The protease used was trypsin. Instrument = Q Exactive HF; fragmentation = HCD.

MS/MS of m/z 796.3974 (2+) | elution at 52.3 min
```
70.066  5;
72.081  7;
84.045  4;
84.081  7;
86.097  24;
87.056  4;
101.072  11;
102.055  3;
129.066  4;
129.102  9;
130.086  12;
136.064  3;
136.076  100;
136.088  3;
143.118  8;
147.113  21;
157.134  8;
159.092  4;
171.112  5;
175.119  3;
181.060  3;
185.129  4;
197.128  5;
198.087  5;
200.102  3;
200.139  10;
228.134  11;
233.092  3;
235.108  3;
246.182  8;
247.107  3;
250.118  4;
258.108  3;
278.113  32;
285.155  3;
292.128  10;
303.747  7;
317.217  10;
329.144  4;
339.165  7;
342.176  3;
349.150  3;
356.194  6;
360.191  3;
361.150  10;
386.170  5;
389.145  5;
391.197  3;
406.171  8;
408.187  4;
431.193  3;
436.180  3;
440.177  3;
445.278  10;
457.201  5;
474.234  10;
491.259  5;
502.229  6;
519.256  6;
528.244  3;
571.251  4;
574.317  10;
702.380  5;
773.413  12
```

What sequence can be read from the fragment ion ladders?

Charge 2+ and m/z 796.3974 put the neutral mass of the precursor at 1590.780 Da.

y ladder, starting at 19.018 for water plus a proton, read from the C-terminus:
y1 147.113: +128.095 = K
y2 246.182: +99.069 = V
y3 317.217: +71.035 = A
y4 445.278: +128.061 = Q
y5 574.317: +129.039 = E
y6 702.380: +128.063 = Q
y7 773.413: +71.033 = A
Mass difference, last y ion to MH+: 818.37 = residues not identified by this step

Stepping through the b ions from the N-terminus, beginning from a proton (1.007):
b 129.066: +128.059 = tentatively Q, or A + G, order unknown
b 292.128: +163.062 = Y
b 406.171: +114.043 = N
b 519.256: +113.085 = L/I

Joining the ladders at b 519.256 and y 773.413: 300.13 = tentatively H + Y, or N + W, order unknown

Reading, N- to C-terminus: (128.059 Da)YNL(300.13 Da)AQEQAVK (unresolved stretches are given as masses). Each L may be isoleucine.

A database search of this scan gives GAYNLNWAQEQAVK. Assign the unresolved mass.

GA accounts for the 128.059 gap (calc. 128.059).
NW accounts for the 300.13 gap (calc. 300.122).
The peptide's calculated mass is 1590.779 Da.

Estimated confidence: high
Fragment matches: 147.113 = y1, 246.182 = y2, 317.217 = y3, 445.278 = y4, 574.317 = y5, 702.380 = y6, 773.413 = y7, 129.066 = b2, 292.128 = b3, 406.171 = b4, 519.256 = b5, 129.102 = y1-H2O, 130.086 = y1-NH3, 389.145 = b4-NH3, 502.229 = b5-NH3, 101.072 = a2, 491.259 = a5, 143.118 = int(AV-CO), 171.112 = int(AV), 200.102 = int(AQ), 200.139 = int(NL-CO), 228.134 = int(NL), 235.108 = int(AY), 250.118 = int(YN-CO), 258.108 = int(QE), 278.113 = int(YN), 329.144 = int(AQE), 342.176 = int(NLN), 349.150 = int(AYN), 391.197 = int(YNL), 457.201 = int(AQEQ), 72.081 = V immonium, 84.045 = E-H2O immonium, 84.081 = K-NH3 immonium, 86.097 = L/I immonium, 87.056 = N immonium, 102.055 = E immonium, 136.076 = Y immonium, 159.092 = W immonium